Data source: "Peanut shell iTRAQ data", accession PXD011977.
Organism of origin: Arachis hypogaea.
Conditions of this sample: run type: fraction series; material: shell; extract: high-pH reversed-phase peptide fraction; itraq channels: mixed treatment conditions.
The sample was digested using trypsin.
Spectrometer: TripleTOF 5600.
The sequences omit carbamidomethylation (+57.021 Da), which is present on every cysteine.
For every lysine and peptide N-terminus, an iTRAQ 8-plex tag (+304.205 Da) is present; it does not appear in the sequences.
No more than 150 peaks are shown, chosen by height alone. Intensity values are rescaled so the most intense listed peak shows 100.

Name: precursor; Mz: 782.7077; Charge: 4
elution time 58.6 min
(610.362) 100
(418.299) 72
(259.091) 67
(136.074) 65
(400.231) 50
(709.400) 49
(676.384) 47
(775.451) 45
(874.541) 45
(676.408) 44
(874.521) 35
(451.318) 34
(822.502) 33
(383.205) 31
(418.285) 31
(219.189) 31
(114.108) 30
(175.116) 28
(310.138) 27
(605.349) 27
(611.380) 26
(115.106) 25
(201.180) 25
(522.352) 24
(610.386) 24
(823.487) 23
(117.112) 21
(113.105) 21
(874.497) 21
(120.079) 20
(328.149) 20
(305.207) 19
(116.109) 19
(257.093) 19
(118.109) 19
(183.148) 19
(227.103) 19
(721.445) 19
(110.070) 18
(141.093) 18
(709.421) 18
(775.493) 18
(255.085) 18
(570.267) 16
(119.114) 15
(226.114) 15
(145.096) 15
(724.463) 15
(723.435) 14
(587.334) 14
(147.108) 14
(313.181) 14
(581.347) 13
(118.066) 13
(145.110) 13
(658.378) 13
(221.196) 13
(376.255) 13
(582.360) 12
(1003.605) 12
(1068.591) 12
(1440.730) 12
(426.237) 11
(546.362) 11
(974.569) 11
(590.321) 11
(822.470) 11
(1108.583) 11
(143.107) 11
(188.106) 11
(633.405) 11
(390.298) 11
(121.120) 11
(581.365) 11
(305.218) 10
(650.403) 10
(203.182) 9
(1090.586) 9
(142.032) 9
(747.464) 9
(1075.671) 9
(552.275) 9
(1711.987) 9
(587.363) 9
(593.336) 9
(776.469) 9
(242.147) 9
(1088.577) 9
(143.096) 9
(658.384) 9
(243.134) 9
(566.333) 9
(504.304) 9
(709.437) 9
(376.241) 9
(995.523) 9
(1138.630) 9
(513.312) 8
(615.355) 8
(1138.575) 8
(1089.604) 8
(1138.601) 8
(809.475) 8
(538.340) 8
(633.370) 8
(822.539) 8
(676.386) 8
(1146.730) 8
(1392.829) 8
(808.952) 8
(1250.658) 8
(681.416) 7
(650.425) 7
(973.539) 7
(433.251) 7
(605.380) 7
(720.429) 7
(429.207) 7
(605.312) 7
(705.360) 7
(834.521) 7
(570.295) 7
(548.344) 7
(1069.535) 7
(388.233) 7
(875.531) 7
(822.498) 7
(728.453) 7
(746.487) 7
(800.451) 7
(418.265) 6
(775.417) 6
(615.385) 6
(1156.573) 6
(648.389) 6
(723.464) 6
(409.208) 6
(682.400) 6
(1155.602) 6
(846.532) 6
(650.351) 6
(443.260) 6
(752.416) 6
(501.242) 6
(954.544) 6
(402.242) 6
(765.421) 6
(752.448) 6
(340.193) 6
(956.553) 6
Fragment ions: 113.105 [tag reporter], 114.108 [tag reporter], 115.106 [tag reporter], 116.109 [tag reporter], 117.112 [tag reporter], 118.109 [tag reporter], 119.114 [tag reporter], 121.120 [tag reporter], 376.255 [b(1)], 451.318 [y(1)], 504.304 [b(3)], 522.352 [y(2)], 538.340 [y(8)^2], 587.334 [b(4)-18], 605.349 [b(4)], 633.370 [y(3)-17], 648.389 [a(5)], 650.403 [y(3)], 658.384 [b(5)-18], 676.386 [b(5)], 721.445 [y(4)], 747.464 [a(6)], 775.451 [b(6)], 834.521 [y(5)], 846.532 [a(7)], 874.521 [b(7)], 875.531 [b(7) isotope], 1075.671 [y(8)]
Top hit: AGATAVVPETLEPSLQLAAAVLAQAK
Estimated probability: 90%
Molecular formula: C126[13C]14H239N35[15N]2O42 | Calculated monoisotopic mass: 3126.8114 Da | Explained intensity: 20%
Probably mixed in: IYQLMDSVDSYIPIPQR/3 at m/z 781.41, with 175.116 [y(1)], 513.312 [y(4)], 610.362 [y(5)], 822.498 [b(4)], 973.539 [y(8)]